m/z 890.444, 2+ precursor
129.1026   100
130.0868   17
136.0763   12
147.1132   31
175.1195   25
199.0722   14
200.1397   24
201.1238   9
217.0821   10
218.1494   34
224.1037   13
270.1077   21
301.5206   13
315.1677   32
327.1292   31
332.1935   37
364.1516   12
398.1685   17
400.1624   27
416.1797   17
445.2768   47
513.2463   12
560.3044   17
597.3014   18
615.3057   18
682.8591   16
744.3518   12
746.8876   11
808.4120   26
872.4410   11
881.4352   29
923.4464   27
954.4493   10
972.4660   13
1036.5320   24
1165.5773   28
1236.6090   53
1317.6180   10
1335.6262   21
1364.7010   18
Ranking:
1) ESAGAKAEIDTFDLNAK - secure
Mods: none
Bond coverage: 13 of 16
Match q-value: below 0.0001
Neutral mass: 1778.873 Da
Peaks accounted for: 129.1026: y1-H2O | 130.0868: y1-NH3 | 147.1132: y1 | 199.0722: b2-H2O | 200.1397: y2-H2O | 201.1238: y2-NH3 | 217.0821: b2 | 218.1494: y2 | 270.1077: b3-H2O | 315.1677: y3-NH3 | 327.1292: b4-H2O | 332.1935: y3 | 364.1516: int. DTF | 398.1685: b5-H2O | 416.1797: b5 | 445.2768: y4 | 560.3044: y5 | 597.3014: b7-H2O | 615.3057: b7 | 682.8591: y12++ | 744.3518: b8 | 746.8876: y14++ | 808.4120: y7 | 881.4352: prec-H2O++ | 923.4464: y8 | 954.4493: b10-H2O | 972.4660: b10 | 1036.5320: y9 | 1165.5773: y10 | 1236.6090: y11 | 1364.7010: y12

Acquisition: Species of origin: Streptomyces peucetius subsp. caesius. The protease here was trypsin. MS2 spectra: HCD, acquired on Q Exactive HF.